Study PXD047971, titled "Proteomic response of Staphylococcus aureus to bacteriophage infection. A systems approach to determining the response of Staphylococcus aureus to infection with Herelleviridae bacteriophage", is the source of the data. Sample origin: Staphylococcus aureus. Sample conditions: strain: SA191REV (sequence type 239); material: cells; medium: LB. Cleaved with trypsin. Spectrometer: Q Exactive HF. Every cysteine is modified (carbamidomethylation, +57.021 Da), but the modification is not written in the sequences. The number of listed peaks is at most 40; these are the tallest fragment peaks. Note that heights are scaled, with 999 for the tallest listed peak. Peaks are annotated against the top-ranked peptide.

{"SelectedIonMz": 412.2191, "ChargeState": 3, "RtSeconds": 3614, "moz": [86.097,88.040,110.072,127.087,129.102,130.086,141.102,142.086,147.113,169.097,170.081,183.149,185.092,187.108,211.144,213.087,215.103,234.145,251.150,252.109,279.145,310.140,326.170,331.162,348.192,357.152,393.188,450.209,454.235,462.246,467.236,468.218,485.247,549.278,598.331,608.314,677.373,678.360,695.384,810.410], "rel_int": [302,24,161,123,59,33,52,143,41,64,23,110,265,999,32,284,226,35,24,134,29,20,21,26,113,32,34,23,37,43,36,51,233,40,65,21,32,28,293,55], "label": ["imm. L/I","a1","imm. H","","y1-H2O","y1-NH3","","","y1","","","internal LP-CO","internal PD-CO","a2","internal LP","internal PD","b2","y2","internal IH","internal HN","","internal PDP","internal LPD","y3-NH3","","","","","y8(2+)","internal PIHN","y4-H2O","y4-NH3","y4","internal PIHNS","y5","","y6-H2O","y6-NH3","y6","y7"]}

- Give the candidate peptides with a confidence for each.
  DVLPDPIHNSK
Reliability: confident, 99%

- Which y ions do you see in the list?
  y1, y2, y4, y5, y6, y7 and y8.

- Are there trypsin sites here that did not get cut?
  No.

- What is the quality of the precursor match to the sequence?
  By calculation the m/z is 412.2191, which means an error of +0.1 ppm.

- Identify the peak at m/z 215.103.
  The peak at m/z 215.103 is the ion b2, which here means the first 2 residues (DV), charge 1+.